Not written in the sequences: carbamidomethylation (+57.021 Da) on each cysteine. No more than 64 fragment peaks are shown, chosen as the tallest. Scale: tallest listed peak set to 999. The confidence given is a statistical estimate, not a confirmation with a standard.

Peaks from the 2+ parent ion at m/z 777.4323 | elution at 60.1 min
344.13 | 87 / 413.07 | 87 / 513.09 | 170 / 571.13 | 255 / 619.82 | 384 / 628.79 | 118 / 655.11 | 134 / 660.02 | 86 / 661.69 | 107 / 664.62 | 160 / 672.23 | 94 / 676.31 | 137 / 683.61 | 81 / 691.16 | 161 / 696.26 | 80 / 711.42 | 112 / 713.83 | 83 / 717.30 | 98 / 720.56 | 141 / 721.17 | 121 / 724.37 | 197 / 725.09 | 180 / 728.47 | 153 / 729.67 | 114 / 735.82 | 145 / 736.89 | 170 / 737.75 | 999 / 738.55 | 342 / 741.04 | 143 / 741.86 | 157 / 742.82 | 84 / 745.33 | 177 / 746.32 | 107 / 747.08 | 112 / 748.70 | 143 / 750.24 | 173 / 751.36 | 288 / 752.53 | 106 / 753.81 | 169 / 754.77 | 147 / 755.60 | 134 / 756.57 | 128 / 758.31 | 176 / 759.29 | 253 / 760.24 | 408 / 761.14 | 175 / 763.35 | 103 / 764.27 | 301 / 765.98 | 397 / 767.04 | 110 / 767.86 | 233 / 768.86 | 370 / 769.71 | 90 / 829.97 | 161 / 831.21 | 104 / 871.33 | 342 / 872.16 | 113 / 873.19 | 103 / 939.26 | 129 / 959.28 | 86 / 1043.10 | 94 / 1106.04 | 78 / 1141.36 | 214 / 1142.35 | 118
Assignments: y11-H2O^2 619.82 | y10^2 571.13 | y10 1141.36 | b7 724.37 | y10 iso1 1142.35 | y11^2 628.79 | b4 413.07 | y5 660.02
Call: LIADPTLGIDEQIR
ID confidence: 0.45
Measured neutral mass: 1552.850 Da

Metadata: Proteins were proteolysed with trypsin. Ion dissociation was performed by CID. Fragment tolerance: 0.5 m/z.